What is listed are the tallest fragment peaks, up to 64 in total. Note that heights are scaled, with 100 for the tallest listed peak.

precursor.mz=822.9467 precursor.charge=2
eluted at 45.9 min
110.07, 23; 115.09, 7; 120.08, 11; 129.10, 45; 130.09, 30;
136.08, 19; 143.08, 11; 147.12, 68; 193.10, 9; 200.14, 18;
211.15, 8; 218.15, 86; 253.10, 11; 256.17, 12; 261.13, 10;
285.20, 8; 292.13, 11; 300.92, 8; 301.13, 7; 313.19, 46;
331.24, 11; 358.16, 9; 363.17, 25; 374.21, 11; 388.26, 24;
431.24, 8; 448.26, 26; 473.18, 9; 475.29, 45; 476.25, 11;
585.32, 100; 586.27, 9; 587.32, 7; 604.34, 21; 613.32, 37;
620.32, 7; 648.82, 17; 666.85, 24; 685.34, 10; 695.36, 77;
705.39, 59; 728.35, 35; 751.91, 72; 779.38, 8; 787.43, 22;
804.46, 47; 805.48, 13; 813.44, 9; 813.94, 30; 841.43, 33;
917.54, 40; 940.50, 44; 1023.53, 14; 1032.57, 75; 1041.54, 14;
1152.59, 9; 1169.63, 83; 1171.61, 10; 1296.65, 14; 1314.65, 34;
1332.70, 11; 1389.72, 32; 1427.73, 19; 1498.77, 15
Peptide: AAIGYHDLVTESGLAK [0.99]
PTMs: none
Error: +16.4 ppm
Share of listed intensity explained: 88%
Cleavages seen: 15 of 15
Precursor neutral mass: 1643.879 Da
Residues the ladder does not order: none
Peak labels:
110.07, 23 "imm. H"; 115.09, 7 "a2"; 120.08, 11 "?"; 129.10, 45 "y1-H2O"; 130.09, 30 "y1-NH3";
136.08, 19 "imm. Y"; 143.08, 11 "b2"; 147.12, 68 "y1"; 193.10, 9 "?"; 200.14, 18 "y2-H2O";
211.15, 8 "?"; 218.15, 86 "y2"; 253.10, 11 "internal-HD"; 256.17, 12 "b3"; 261.13, 10 "?";
285.20, 8 "a4"; 292.13, 11 "?"; 300.92, 8 "?"; 301.13, 7 "internal-YH"; 313.19, 46 "b4";
331.24, 11 "y3"; 358.16, 9 "internal-GYH"; 363.17, 25 "?"; 374.21, 11 "?"; 388.26, 24 "y4";
431.24, 8 "?"; 448.26, 26 "?"; 473.18, 9 "internal-GYHD"; 475.29, 45 "y5"; 476.25, 11 "?";
585.32, 100 "y11++"; 586.27, 9 "?"; 587.32, 7 "?"; 604.34, 21 "y6"; 613.32, 37 "b6";
620.32, 7 "b12-H2O++"; 648.82, 17 "b13-H2O++"; 666.85, 24 "y12++"; 685.34, 10 "?"; 695.36, 77 "y13++";
705.39, 59 "y7"; 728.35, 35 "b7"; 751.91, 72 "y14++"; 779.38, 8 "?"; 787.43, 22 "y15++";
804.46, 47 "y8"; 805.48, 13 "?"; 813.44, 9 "a8"; 813.94, 30 "parent-H2O++"; 841.43, 33 "b8";
917.54, 40 "y9"; 940.50, 44 "b9"; 1023.53, 14 "?"; 1032.57, 75 "y10"; 1041.54, 14 "b10";
1152.59, 9 "b11-H2O"; 1169.63, 83 "y11"; 1171.61, 10 "?"; 1296.65, 14 "b13-H2O"; 1314.65, 34 "b13";
1332.70, 11 "y12"; 1389.72, 32 "y13"; 1427.73, 19 "b14"; 1498.77, 15 "b15"

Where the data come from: Sample conditions: material: bacterial cells; medium: meat simulation medium; time: exponential growth phase. Proteolysis was carried out with trypsin. Instrument: Q Exactive HF-X; fragmentation: HCD.